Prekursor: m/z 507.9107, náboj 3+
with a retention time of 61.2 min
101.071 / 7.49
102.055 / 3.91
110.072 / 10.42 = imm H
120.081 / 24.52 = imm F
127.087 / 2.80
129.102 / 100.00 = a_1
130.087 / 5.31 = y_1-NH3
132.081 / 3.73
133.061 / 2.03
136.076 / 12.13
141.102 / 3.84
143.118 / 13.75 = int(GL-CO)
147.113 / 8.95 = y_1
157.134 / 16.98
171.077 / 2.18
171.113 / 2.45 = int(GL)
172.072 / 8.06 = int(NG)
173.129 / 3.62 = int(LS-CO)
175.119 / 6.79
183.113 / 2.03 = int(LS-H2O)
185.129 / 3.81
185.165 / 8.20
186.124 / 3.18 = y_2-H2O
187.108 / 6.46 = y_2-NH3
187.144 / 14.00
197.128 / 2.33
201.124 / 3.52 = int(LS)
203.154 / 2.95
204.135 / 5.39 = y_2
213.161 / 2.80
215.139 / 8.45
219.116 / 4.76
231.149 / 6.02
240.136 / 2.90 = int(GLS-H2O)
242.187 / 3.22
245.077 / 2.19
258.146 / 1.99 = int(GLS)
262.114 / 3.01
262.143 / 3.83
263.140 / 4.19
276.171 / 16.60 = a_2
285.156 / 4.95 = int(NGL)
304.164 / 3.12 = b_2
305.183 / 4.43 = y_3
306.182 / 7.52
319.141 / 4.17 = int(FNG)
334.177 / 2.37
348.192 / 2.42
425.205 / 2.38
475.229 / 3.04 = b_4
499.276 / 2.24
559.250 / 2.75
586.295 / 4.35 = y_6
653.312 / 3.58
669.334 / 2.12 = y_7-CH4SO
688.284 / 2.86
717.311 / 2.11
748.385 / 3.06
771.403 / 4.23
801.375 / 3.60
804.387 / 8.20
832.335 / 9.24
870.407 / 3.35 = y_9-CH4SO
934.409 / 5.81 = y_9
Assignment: [Carbamidomethyl]-VFNGLSNM[Oxidation]GSHTGK [70%]

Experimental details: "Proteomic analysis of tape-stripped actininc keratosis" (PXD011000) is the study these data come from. Taxon: Homo sapiens. Conditions of this sample: material: skin stratum corneum (tape strip); clinical group: actinic keratosis lesion. For digestion, trypsin was used. Acquisition details: instrument Q Exactive, fragmentation HCD.